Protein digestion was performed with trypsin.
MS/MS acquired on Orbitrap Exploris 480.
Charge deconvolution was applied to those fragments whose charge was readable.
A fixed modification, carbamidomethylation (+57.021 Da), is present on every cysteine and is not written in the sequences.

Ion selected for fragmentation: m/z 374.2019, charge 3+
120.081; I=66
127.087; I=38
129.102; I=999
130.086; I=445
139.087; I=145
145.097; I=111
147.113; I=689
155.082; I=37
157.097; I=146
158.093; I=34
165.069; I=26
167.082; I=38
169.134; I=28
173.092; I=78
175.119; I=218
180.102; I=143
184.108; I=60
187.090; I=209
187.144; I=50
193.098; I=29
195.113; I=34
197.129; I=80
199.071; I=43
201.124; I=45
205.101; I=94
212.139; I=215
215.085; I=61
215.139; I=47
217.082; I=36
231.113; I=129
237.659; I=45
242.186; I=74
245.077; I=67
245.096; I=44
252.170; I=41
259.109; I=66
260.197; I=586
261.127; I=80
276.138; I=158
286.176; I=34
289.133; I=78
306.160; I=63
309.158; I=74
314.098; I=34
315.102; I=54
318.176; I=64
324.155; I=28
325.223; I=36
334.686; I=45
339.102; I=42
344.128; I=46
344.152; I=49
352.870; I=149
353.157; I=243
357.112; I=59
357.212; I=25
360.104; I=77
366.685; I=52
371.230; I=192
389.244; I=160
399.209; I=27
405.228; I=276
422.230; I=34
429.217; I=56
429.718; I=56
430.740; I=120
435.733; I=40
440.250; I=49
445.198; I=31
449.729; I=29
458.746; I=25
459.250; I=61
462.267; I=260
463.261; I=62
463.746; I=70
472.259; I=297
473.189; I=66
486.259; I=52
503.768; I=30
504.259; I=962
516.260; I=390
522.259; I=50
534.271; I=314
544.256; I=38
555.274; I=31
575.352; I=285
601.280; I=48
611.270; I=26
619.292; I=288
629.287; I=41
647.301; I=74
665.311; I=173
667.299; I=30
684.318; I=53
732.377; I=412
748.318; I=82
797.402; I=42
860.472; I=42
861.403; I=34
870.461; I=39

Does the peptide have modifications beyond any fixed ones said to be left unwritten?
Yes - oxidation on M2 and deamidation on N6.

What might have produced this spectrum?
IM[Oxidation]KLDN[Deamidated]EIK
Reliability: 98%
Also possible: none found

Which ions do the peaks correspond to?
  129.102 y1-H2O
  130.086 y1-NH3
  147.113 y1
  195.113 b3^2
  197.129 b2-CH4SO
  242.186 y2-H2O
  260.197 y2
  261.127 b2
  325.223 b3-CH4SO
  352.870 parent-CH4SO^3
  357.212 internal KLD
  360.104 internal DN[Deamidated]E
  366.685 b6^2
  371.230 y3-H2O
  389.244 y3
  422.230 y7-NH3^2
  430.740 y7^2
  473.189 internal LDN[Deamidated]E
  486.259 y4-H2O
  601.280 y5-H2O
  619.292 y5
  732.377 y6
  797.402 b7-CH4SO
  860.472 y7
  861.403 b7